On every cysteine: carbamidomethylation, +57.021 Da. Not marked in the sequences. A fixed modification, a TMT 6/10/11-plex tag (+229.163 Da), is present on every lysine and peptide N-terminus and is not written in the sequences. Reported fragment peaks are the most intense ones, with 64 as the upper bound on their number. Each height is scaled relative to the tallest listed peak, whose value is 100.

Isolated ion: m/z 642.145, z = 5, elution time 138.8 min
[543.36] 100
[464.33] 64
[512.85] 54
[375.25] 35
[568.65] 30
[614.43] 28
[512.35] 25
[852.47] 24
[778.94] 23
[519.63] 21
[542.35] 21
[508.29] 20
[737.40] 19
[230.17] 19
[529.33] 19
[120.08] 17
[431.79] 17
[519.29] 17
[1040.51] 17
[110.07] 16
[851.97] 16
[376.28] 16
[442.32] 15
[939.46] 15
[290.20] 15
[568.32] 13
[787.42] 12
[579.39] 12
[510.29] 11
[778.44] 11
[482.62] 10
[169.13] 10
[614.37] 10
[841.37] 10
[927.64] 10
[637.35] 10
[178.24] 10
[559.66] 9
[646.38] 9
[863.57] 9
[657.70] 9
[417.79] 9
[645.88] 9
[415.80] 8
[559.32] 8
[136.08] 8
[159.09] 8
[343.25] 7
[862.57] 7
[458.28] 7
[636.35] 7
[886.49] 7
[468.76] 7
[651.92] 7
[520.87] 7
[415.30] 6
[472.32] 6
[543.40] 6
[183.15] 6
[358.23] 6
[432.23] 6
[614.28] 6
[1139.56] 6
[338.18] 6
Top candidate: LVHLGLPAMEHQFPLGPVTSDTQGLYR at M+1 (fairly high)
Formula: C143[13C]4H230N37[15N]O40S; Protein's organism: Felis catus; Measured neutral mass: 3205.689 Da (M+1 peak); Stretches of unproven order: L4-G5, P7-E10, H11-Q12, P14-P17, S20-D21, G24-L25, Y26-R27
Peaks accounted for: 338.18 y2, 508.29 y4, 636.35 y5, 737.40 y6, 939.46 y8, 1040.51 y9, 1139.56 y10, 343.25 b1, 442.32 b2, 579.39 b3, 290.20 b3++, 375.25 b5++, 862.57 b6, 431.79 b6++, 645.88 b10++, 778.44 b12++, 519.29 b12+++, 851.97 b13++, 568.32 b13+++, 110.07 immonium H, 120.08 immonium F, 136.08 immonium Y, 230.17 intact tag, 519.63 b12+++ isotope, 568.65 b13+++ isotope, 637.35 y5 isotope, 646.38 b10++ isotope, 778.94 b12++ isotope, 852.47 b13++ isotope, 863.57 b6 isotope

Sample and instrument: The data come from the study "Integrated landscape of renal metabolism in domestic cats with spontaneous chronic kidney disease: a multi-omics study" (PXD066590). Taxon: Felis catus. Sample conditions: material: kidney medulla. Digestion: trypsin. The data come from Orbitrap Fusion Lumos.